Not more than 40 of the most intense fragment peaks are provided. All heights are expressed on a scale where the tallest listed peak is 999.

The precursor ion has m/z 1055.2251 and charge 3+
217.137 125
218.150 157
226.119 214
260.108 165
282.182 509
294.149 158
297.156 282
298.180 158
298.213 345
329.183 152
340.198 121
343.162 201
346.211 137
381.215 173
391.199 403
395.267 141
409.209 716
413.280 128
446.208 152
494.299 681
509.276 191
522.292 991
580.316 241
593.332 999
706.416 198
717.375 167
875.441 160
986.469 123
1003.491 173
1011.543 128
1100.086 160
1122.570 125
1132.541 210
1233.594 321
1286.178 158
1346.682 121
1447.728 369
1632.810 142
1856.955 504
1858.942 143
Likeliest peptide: (-17.03)-QLSPLALMEGGVKPQAITLTEQGTHAYQAK
Estimated confidence: 0.99
Lower-ranked matches: none
Intensity explained: 87%
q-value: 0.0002
Protein match: Uncharacterized protein (NITMOv2_1456, A0A0K2GAA6)
Location: 27-56
Measured neutral mass: 3162.653 Da
Order taken from the database: Q1-P4, M8-K13, P14-I17, G23-T24, A29-K30
Fragment assignments:
b6: 593.332
b5: 522.292
b4: 409.209
a5: 494.299
int. PLA: 282.182
y17: 1856.955
b4-H2O: 391.199
y13: 1447.728
int. LAL: 298.213
y11: 1233.594
int. PQA: 297.156
y5: 580.316
int. PQ: 226.119
y10: 1132.541
int. EGGV: 343.162
b7: 706.416
y4: 509.276
a4: 381.215
y9: 1003.491
y6: 717.375
y8: 875.441
int. LSP: 298.180
b3-H2O: 294.149
y24++: 1286.178
y2: 218.150
y3-NH3: 329.183
int. PLAL: 395.267
y3: 346.211
y9-NH3: 986.469
y12: 1346.682

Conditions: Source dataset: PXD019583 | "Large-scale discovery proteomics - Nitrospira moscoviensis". This one is from Nitrospira moscoviensis. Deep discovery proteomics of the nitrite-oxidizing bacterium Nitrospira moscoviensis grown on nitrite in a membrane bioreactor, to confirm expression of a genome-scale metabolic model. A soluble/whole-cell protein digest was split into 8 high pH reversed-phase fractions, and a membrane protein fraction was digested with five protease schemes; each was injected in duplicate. The sample: strain: M-1; genome: NZ_CP011801.1; material: cells; medium: NOB mineral salts medium with nitrite; setting: membrane bioreactor, steady state; extract: membrane protein fraction (DDM solubilised). The proteins had been digested by trypsin. The mass spectrometer used for acquisition was Q Exactive.